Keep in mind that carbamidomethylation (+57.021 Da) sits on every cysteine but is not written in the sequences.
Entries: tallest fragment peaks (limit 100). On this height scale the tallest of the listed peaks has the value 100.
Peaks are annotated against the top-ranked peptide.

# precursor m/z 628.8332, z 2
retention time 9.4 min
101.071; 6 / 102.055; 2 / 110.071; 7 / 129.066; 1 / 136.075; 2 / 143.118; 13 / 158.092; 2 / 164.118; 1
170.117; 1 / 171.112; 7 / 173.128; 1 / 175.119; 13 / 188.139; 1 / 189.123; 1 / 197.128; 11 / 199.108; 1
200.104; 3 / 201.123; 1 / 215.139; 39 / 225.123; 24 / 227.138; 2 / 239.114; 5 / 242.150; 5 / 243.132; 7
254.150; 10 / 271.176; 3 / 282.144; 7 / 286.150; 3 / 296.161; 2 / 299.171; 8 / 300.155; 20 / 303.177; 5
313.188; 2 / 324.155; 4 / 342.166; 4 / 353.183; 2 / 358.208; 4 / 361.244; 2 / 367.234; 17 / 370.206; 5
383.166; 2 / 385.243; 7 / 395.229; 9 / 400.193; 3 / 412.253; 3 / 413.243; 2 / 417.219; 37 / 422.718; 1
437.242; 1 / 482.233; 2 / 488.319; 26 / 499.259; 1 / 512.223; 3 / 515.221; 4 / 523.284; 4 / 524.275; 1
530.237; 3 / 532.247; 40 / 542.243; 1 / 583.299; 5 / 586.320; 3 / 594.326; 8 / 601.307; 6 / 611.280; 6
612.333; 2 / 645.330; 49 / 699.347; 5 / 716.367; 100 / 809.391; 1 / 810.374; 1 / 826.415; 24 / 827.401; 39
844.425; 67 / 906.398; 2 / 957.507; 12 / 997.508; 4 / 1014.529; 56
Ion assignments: 716.37 is y6, 844.43 is y7, 1014.53 is y9, 645.33 is y5, 532.25 is y4, 827.40 is y7-NH3, 215.14 is a2, 417.22 is y3, 225.12 is b2-H2O, 826.42 is y7-H2O, 300.16 is b3, 143.12 is internal-LG-CO, 175.12 is y1, 957.51 is y8, 395.23 is b4-H2O, 594.33 is b6-H2O, 299.17 is internal-GLQ, 243.13 is b2, 171.11 is internal-LG, 385.24 is a4, 282.14 is b3-H2O, 101.07 is immonium Q, 699.35 is y6-NH3, 242.15 is internal-LQ, 303.18 is y2, 370.21 is internal-GLQA, 997.51 is y9-NH3, 523.28 is b5-H2O, 515.22 is y4-NH3, 400.19 is y3-NH3, 412.25 is internal-LGLQ, 200.10 is internal-QA, 286.15 is y2-NH3, 413.24 is b4, 102.06 is a1, 158.09 is y1-NH3, 612.33 is b6, 313.19 is internal-LQA, 499.26 is y9-NH3(2+), 422.72 is y7(2+), 524.28 is b5-NH3
Leading candidate: ELGLQAIDNQR
Assignment confidence: confident, 99%
Chemical formula: C52H89N17O19 | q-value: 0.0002 | Neutral mass: 1255.652 Da | Stretches of unproven order: E1-L2

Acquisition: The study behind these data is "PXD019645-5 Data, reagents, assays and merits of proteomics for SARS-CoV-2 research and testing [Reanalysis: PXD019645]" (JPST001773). The sample was digested using trypsin. Measurements were performed with Orbitrap Fusion Lumos as the instrument.